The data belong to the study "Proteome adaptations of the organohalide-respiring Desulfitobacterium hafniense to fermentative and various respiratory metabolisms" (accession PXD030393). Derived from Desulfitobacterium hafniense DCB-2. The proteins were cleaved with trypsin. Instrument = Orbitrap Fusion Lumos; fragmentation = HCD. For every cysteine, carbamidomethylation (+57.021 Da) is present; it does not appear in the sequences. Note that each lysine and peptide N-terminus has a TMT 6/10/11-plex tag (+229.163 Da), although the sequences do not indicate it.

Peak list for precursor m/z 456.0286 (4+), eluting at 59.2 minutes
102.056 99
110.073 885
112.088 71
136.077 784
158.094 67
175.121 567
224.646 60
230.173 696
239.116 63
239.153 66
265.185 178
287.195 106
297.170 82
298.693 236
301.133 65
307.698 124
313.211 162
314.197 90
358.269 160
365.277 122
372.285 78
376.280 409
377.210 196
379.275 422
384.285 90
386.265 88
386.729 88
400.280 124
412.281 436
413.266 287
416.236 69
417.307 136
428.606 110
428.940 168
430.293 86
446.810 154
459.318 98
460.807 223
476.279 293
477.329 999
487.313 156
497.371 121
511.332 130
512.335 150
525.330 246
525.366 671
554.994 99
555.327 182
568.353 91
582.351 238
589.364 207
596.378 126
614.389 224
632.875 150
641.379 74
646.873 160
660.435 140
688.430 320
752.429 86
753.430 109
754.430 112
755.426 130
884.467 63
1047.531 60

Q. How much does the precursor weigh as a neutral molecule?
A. Subtract 1.00728 from the m/z and multiply the result by 4: 1820.085 Da.

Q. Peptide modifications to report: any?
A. None to report.

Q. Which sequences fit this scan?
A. GIKYENEVVRR
Probability: 99%

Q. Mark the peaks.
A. 102.056 [imm. E] | 112.088 [imm. R-NH3] | 136.077 [imm. Y] | 158.094 [y1-NH3] | 175.121 [y1] | 230.173 [cleaved tag] | 265.185 [y4++] | 287.195 [b1] | 313.211 [y2-H2O] | 314.197 [y2-NH3] | 372.285 [a2] | 379.275 [b3++] | 386.729 [y6++] | 400.280 [b2] | 412.281 [y3-H2O] | 413.266 [y3-NH3] | 430.293 [y3] | 460.807 [b4++] | 512.335 [y4-NH3] | 525.330 [b5++] | 582.351 [b6++] | 641.379 [y5-NH3] | 646.873 [b7++] | 755.426 [y6-NH3] | 884.467 [y7-NH3] | 1047.531 [y8-NH3]